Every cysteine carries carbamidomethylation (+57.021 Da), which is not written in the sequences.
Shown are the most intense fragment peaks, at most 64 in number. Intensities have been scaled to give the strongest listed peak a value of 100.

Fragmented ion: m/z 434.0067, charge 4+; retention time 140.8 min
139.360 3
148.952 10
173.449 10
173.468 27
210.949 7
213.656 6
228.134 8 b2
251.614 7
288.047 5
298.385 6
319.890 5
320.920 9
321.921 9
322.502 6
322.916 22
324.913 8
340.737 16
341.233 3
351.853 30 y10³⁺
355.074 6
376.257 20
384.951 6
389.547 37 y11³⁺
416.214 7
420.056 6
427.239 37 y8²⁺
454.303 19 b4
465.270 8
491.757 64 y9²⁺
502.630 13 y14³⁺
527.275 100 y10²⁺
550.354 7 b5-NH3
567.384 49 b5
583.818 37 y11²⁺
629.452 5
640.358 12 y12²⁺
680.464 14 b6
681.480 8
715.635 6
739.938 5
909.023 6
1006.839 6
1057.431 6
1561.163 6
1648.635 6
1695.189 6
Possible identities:
1) LNIIIIAEGAIDRHGK: probable
Calculated monoisotopic mass: 1731.9996 Da | Species: Mus musculus | Residues the ladder does not order: L1-N2, G9-K16

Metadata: Organism of origin: Mus musculus. Cross-linking mass spectrometry with the MS-cleavable cross-linker DSSO was used to map protein-protein interactions and complex architecture in synaptosome and microsome fractions from mouse hippocampus and cerebellum. Each preparation was fractionated by strong cation exchange and the later, higher-charged fractions were analysed by LC-MS. Sample details: run type: fraction series; strain: C57BL/6; material: hippocampus; extract: synaptosome fraction; treatment: DSSO cross-linking; fraction: SCX fraction 19. Peptides were generated by digestion with trypsin. Spectra were recorded on LTQ Orbitrap Elite using CID fragmentation.